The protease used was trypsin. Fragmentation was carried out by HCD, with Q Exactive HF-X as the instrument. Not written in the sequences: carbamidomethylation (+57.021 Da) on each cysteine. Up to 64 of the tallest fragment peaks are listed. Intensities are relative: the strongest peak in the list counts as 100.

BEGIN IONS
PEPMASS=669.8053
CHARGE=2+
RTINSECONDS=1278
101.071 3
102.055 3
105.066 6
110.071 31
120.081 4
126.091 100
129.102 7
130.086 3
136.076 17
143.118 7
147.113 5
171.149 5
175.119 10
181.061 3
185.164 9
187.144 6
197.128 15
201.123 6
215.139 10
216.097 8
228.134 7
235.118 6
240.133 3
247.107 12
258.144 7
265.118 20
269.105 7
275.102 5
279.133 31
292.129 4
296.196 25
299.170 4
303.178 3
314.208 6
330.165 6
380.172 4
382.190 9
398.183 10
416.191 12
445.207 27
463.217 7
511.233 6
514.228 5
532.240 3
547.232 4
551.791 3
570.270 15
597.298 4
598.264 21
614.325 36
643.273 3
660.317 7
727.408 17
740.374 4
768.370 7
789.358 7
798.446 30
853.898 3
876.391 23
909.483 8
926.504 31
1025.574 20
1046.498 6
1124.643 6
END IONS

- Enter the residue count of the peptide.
  It has 10 residues.

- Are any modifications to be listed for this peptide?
  Modified: yes (acetylation on K3).

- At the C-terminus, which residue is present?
  Tyrosine (Y).

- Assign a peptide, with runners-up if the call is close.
  1) EYK(ac)SELMHPY (confident, 99%)

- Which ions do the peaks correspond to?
  * 102.06 = a1
* 110.07 = imm H
* 126.09 = imm K(ac)-NH3
* 136.08 = imm Y
* 143.12 = imm K(ac)
* 265.12 = a2
* 275.10 = b2-H2O
* 279.13 = y2
* 330.17 = SEL internal
* 382.19 = LMH internal
* 398.18 = y3-H2O
* 416.19 = y3
* 445.21 = b3-H2O
* 463.22 = b3
* 511.23 = ELMH internal
* 532.24 = b4-H2O
* 547.23 = y4
* 660.32 = y5
* 789.36 = y6
* 876.39 = y7
* 1046.50 = y8

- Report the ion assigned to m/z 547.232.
  Peak m/z 547.232 -> y4: the last 4 residues (MHPY), charge 1+.